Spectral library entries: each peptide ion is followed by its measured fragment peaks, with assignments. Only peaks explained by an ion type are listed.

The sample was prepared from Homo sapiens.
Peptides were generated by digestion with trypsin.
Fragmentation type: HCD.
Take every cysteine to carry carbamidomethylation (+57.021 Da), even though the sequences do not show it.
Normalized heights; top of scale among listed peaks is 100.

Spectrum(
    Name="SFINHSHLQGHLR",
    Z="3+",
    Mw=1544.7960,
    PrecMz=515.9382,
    mzs=[110.071, 120.081, 175.118, 207.113, 225.097, 235.107, 252.109, 288.202, 412.195, 437.905, 465.258, 474.262, 482.283, 486.927, 533.785, 542.787, 590.808, 591.302, 599.811, 610.338, 647.347, 647.843, 656.357, 723.425, 823.389, 860.475, 929.499, 947.512],
    intensities=[15, 18, 14, 100, 11, 35, 16, 3, 9, 10, 3, 13, 30, 4, 11, 24, 3, 16, 34, 37, 5, 15, 42, 20, 3, 23, 3, 23],
    ion=["immonium H", "immonium F", "y1", "a2", "HS internal", "b2", "NH internal", "y2", "b7^2", "y11^3", "y4-17", "y8^2", "y4", "y12^3", "y9-18^2", "y9^2", "y10-18^2", "y10-17^2", "y10^2", "y5", "y11-18^2", "y11-17^2", "y11^2", "y6", "b7", "y7", "y8-18", "y8"]
)
Reliability: 99%

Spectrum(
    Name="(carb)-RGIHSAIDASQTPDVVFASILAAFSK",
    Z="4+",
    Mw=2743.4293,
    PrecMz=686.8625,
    mzs=[120.080, 129.102, 147.112, 213.086, 234.144, 254.145, 312.155, 370.219, 381.209, 447.227, 452.248, 482.744, 507.276, 517.265, 523.283, 581.288, 590.292, 631.805, 636.369, 640.816, 665.345, 746.853, 787.886, 796.390, 836.483, 845.925, 893.462, 907.517, 1054.581, 1153.654, 1179.575],
    intensities=[91, 10, 8, 76, 24, 11, 41, 12, 24, 21, 19, 19, 12, 22, 54, 25, 57, 16, 24, 93, 20, 100, 15, 57, 48, 19, 19, 51, 61, 16, 15],
    ion=["immonium F", "y1-18", "y1", "PD internal", "y2", "b4^2", "PDV internal", "b3", "y3", "b8^2", "y4", "b9^2", "b4", "b10-18^2", "y5", "b11-18^2", "b11^2", "b12-18^2", "y6", "b12^2", "b6", "b14^2", "b15-17^2", "b15^2", "y8", "b16^2", "b8", "y9", "y10", "y11", "b11"]
)
Reliability: 99%

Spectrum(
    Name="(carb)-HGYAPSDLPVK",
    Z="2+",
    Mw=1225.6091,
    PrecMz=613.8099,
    mzs=[129.102, 130.086, 136.075, 147.112, 153.076, 169.096, 169.133, 181.071, 197.128, 201.122, 229.116, 238.093, 246.180, 300.117, 343.232, 413.201, 456.316, 472.192, 605.302, 755.425, 826.460, 989.522, 1046.549],
    intensities=[72, 41, 41, 79, 43, 8, 24, 43, 11, 24, 9, 37, 18, 10, 89, 10, 51, 17, 9, 100, 49, 16, 49],
    ion=["y1-18", "y1-17", "immonium Y", "y1", "a1", "AP internal", "PV-28 internal", "b1", "PV internal", "DL-28 internal", "DL internal", "b2", "y2", "PSD internal", "y3", "PSDL internal", "y4", "b4", "precursor-17^2", "y7", "y8", "y9", "y10"]
)
Reliability: 99%

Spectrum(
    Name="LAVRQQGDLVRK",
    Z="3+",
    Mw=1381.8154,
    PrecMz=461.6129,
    mzs=[101.071, 129.102, 130.086, 147.113, 157.133, 185.128, 193.134, 258.189, 303.215, 402.285, 515.365, 541.810, 550.318, 568.360, 591.339, 591.841, 599.854, 626.372, 626.858, 630.398, 635.372, 687.417, 815.484, 868.479],
    intensities=[1, 9, 7, 9, 15, 12, 3, 3, 2, 4, 7, 2, 9, 2, 7, 8, 53, 3, 19, 4, 100, 8, 3, 3],
    ion=["immonium Q", "y1-18", "y1-17", "y1", "a2", "b2", "y3-17^2", "y4^2", "y2", "y3", "y4", "y9-17^2", "y9^2", "b5", "y10-17^2", "y10-17^2 13C", "y10^2", "y11-18^2", "y11-17^2", "y5", "y11^2", "y6", "y7", "b8"]
)
Reliability: 99%